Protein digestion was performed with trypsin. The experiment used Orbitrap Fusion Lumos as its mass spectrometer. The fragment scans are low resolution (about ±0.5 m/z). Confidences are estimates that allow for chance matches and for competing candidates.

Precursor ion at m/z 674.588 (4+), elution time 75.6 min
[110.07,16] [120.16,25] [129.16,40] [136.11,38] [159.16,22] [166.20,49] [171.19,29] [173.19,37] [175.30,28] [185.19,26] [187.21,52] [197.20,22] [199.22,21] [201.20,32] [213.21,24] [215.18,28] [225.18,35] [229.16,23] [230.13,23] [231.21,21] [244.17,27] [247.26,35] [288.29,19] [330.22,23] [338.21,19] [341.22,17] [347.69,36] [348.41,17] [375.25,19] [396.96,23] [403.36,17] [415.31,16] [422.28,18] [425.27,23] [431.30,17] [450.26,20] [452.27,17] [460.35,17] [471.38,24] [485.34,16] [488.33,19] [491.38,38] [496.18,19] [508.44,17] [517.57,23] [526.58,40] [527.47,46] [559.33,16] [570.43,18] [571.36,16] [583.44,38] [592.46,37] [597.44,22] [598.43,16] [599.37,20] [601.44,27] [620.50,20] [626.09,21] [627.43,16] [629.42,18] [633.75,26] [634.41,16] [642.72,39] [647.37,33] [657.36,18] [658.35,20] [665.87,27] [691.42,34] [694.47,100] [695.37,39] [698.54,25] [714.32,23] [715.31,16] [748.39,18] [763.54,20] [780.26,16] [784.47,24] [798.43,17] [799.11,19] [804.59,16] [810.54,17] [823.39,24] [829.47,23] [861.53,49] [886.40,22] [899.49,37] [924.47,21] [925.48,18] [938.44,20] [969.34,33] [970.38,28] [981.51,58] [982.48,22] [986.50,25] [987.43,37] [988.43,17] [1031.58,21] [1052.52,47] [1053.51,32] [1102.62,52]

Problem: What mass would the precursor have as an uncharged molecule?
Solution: A neutral mass of 2694.323 Da follows from (m/z − 1.00728) × 4.

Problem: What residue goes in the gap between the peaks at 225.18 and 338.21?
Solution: The gap is 113.03, which matches leucine or isoleucine (L/I), residue mass 113.08.

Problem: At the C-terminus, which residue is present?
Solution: Arginine (R).

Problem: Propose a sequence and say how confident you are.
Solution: SHINFDDGTITVETIAGTEPTAHLR, 99%

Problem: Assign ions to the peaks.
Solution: y2 = 288.29, y3 = 425.27, y4 = 496.18, y5 = 597.44, y6 = 694.47, y6^2 = 347.69, y7 = 823.39, y8 = 924.47, y9 = 981.51, y9^2 = 491.38, y10 = 1052.52, y11^2 = 583.44, y13^2 = 698.54, y15^2 = 798.43, b2 = 225.18, b3 = 338.21, b4 = 452.27, b5 = 599.37, b6 = 714.32, b7^2 = 415.31, b9 = 987.43, b11^2 = 601.44, b8 or b17^2 = 886.40, immonium H = 110.07, immonium F = 120.16, y6+i = 695.37, y9+i = 982.48, b9+i = 988.43, y10+i = 1053.51

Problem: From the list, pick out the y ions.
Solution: y2, y3, y4, y5, y6, y7, y8, y9, y10, y11, y13 and y15.

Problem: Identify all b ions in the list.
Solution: b2, b3, b4, b5, b6, b7, b9 and b11.